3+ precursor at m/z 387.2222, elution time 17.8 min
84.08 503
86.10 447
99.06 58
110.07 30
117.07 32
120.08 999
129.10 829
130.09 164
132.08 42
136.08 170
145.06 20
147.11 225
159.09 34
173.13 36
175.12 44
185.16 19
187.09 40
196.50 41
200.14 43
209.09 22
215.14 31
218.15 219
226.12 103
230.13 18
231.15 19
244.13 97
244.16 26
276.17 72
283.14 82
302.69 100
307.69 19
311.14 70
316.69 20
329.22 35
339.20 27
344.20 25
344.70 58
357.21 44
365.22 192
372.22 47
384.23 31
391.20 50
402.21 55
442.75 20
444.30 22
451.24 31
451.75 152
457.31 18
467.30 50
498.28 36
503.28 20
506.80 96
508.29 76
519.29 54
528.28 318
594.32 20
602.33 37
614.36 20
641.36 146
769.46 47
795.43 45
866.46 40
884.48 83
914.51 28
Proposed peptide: FKDKIYFAK
How sure: 99%
Mods: none | Chemical formula: C58H86N12O13 | Calculated monoisotopic mass: 1158.6437 Da | Mass error: +0.9 ppm | Share of listed intensity explained: 78% | Backbone bonds with an ion: 8 of 8 | Protein match: Thioredoxin domain-containing protein (SMACR_04684, A0A8S8ZNI7) | Protein's organism: Sordaria macrospora | Measured neutral mass: 1158.645 Da
Fragment assignments: 84.08 [imm. K-NH3], 86.10 [imm. L/I], 120.08 [imm. F], 129.10 [y1-H2O], 130.09 [y1-NH3], 136.08 [imm. Y], 147.11 [y1], 200.14 [y2-H2O], 218.15 [y2], 244.13 [internal KD], 276.17 [b2], 283.14 [internal YF-CO], 307.69 [b5-H2O++], 311.14 [internal YF], 316.69 [b5++], 357.21 [internal DKI], 365.22 [y3], 372.22 [internal KDK], 391.20 [b3], 442.75 [y7++], 506.80 [y8++], 519.29 [b4], 528.28 [y4], 614.36 [b5-H2O], 641.36 [y5], 769.46 [y6], 795.43 [b6], 866.46 [y7-H2O], 884.48 [y7]

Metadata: Organism: Sordaria macrospora. Conditions of this sample: strain: R19027 (wild type); genotype: wild type; genome: PRJNA391581; material: mycelium; time: 7 days; medium: BMM liquid medium; method: trypsin digestion, pH 8. Cleavage enzyme: trypsin.